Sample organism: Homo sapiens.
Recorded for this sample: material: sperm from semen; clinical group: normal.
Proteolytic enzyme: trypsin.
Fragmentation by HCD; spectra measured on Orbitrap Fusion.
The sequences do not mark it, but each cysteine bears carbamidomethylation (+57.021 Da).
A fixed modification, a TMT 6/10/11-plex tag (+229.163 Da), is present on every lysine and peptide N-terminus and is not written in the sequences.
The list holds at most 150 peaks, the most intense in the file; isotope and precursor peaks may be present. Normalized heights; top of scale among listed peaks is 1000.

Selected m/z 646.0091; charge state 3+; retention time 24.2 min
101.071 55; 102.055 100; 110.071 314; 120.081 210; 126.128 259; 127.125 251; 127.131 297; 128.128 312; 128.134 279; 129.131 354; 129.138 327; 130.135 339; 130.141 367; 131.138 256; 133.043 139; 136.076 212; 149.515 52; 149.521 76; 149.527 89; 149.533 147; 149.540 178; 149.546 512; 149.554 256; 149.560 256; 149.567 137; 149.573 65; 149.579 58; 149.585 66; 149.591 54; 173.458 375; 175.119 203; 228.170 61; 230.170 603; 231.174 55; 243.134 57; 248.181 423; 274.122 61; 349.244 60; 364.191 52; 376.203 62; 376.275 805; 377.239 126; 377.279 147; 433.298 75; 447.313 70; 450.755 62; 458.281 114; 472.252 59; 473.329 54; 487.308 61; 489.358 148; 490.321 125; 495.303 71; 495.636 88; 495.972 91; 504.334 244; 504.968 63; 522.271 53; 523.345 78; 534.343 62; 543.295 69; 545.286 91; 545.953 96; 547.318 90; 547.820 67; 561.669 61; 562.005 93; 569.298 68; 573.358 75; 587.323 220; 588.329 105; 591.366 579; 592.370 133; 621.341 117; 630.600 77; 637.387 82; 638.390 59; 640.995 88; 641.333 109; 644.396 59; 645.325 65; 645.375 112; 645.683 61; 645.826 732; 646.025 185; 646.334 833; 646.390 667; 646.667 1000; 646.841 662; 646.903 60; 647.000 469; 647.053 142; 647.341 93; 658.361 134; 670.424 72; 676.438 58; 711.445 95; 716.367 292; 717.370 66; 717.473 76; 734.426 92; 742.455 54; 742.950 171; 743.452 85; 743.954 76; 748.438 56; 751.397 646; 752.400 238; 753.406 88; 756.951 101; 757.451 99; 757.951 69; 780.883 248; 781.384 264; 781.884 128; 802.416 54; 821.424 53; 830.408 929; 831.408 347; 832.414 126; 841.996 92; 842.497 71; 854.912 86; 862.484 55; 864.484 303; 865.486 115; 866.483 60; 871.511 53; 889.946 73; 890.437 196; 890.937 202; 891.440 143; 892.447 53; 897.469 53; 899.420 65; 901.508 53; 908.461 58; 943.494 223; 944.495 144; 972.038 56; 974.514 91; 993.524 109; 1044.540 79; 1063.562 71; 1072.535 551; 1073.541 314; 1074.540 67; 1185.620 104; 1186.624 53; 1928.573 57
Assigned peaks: 376.275 [y1 +K]; 504.334 [y2 +Q]; 591.366 [y3 +S]; 751.397 [y4 +C]; 376.203 [y4(2+)]; 864.484 [y5 +I]; 993.524 [y6 +E]; 458.281 [b2 +DL]; 587.323 [b3 +E]; 716.367 [b4 +E]; 830.408 [b5 +N]; 943.494 [b6 +I]; 1072.535 [b7 +E]; 1185.620 [b8 +I]; 487.308 [y2-NH3]; 573.358 [y3-H2O]; 802.416 [a5]; 1044.540 [a7]; 101.071 [immonium Q]; 102.055 [immonium E]; 133.043 [immonium C(cam)]; 230.170 [whole tag]; 126.128 [reporter]; 127.125 [reporter]; 127.131 [reporter]; 128.128 [reporter]; 128.134 [reporter]; 129.131 [reporter]; 129.138 [reporter]; 130.135 [reporter]; 130.141 [reporter]; 131.138 [reporter]; 231.174 [whole tag isotope]; 377.279 [y1 isotope]; 588.329 [b3 isotope]; 592.370 [y3 isotope]; 717.370 [b4 isotope]; 752.400 [y4 isotope]; 753.406 [y4 2nd isotope]; 831.408 [b5 isotope]; 832.414 [b5 2nd isotope]; 865.486 [y5 isotope]; 866.483 [y5 2nd isotope]; 944.495 [b6 isotope]; 1073.541 [b7 isotope]; 1074.540 [b7 2nd isotope]; 1186.624 [b8 isotope]
Peptide call: DLEENIEICSQK
ID confidence: 99%
Monoisotopic mass: 1935.0025 Da
Error: +1.5 ppm
Intensity explained: 43%
Backbone bonds with an ion: 10 of 11
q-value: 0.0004
Source protein: Dynein axonemal heavy chain 3 (DNAH3, Q8TD57)
Organism: Homo sapiens
Measured neutral mass: 1935.005 Da
Residues whose order the peaks leave open: D1-L2